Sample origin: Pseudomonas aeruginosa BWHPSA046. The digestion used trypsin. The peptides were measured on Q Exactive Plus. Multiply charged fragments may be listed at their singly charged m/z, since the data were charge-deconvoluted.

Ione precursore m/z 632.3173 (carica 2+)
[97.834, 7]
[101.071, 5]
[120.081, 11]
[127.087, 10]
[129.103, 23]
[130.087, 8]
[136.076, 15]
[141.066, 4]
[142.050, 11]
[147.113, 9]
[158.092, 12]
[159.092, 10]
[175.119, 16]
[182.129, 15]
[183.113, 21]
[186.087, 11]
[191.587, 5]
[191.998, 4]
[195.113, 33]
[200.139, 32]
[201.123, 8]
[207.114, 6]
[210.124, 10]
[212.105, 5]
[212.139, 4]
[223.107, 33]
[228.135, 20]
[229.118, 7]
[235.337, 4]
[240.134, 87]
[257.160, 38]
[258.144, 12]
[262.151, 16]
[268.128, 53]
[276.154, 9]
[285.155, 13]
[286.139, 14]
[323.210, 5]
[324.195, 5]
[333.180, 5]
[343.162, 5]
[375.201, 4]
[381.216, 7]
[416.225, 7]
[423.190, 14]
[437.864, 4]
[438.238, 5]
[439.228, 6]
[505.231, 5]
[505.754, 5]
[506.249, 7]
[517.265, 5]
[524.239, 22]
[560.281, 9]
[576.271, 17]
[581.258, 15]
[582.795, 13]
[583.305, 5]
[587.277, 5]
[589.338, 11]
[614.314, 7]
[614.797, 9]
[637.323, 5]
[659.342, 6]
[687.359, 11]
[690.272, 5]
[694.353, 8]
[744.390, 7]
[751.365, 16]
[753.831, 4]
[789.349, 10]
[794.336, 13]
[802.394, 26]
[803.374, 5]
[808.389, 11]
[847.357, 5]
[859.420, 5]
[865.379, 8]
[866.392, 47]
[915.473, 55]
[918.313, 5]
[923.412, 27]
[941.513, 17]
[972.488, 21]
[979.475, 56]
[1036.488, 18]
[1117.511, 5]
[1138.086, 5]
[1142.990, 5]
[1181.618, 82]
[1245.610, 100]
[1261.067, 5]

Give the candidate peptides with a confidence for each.
[+57.0215]-QVLDNLTM[+15.9949]EK
Assignment confidence: 0.85
Also possible: n/a

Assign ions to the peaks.
101.071,immonium Q
129.103,y1-H2O
130.087,y1-NH3
147.113,y1
158.092,a1
186.087,b1
257.160,a2
258.144,y2-H2O
268.128,b2-NH3
276.154,y2
285.155,b2
343.162,int. LDN
381.216,b3-NH3
423.190,y3
524.239,y4
637.323,y5
751.365,y6
802.394,y7-CH4SO
866.392,y7
915.473,y8-CH4SO
979.475,y8
1117.511,b9

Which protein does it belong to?
Keratin, type I cytoskeletal 9 (KRT9, P35527, Homo sapiens), residues 262 to 271.

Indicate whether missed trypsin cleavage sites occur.
No missed sites.

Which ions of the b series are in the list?
b1, b2 and b9.